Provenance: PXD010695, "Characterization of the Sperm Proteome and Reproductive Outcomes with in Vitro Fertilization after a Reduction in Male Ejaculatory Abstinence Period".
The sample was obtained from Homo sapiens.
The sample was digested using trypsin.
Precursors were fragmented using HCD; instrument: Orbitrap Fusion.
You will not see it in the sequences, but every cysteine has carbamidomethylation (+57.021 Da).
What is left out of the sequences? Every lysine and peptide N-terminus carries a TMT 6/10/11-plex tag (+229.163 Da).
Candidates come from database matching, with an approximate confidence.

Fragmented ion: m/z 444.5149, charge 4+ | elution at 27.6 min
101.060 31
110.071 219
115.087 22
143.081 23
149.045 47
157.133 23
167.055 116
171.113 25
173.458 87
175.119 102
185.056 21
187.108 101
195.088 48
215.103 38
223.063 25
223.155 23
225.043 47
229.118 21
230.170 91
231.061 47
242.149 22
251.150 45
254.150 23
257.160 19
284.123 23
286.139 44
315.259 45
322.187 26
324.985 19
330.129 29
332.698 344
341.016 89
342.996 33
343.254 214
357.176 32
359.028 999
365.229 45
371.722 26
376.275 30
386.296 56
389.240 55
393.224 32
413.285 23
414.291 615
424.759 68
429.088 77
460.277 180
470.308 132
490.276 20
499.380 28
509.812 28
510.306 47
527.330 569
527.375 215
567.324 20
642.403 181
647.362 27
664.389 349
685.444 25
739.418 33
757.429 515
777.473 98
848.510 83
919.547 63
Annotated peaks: immonium H at 110.071; internal AA-CO at 115.087; internal AA at 143.081; internal VA at 171.113; y(1) at 175.119; internal DV-CO at 187.108; internal HG at 195.088; internal DV at 215.103; internal LH-CO at 223.155; internal LD at 229.118; whole tag at 230.170; internal DD at 231.061; internal VAA at 242.149; internal LH at 251.150; internal GPV at 254.150; y(2)-NH3 at 257.160; internal DVA at 286.139; a(1) at 315.259; internal ALH at 322.187; internal DDV at 330.129; y(6)^2 at 332.698; b(1) at 343.254; internal DVAA at 357.176; a(2) at 386.296; y(7)^2 at 389.240; internal AALH at 393.224; b(2) at 414.291; y(8)^2 at 424.759; y(9)^2 at 460.277; y(4) at 470.308; a(3) at 499.380; y(10)^2 at 509.812; y(5)-NH3 at 510.306; y(5) at 527.330; b(3) at 527.375; y(11)^2 at 567.324; b(4) at 642.403; y(6)-NH3 at 647.362; y(6) at 664.389; b(5)-H2O at 739.418; b(5) at 757.429; y(7) at 777.473; y(8) at 848.510; y(9) at 919.547
Peptide: LALDDVAALHGPVVR
P(correct): 99%
Other possibilities: nothing close
PTMs: only the fixed ones
Calculated monoisotopic mass: 1774.0304 Da
Share of listed intensity explained: 73%
Protein: L-amino-acid oxidase (IL4I1, Q96RQ9)
Position in protein: 418-432
Observed mass: 1774.030 Da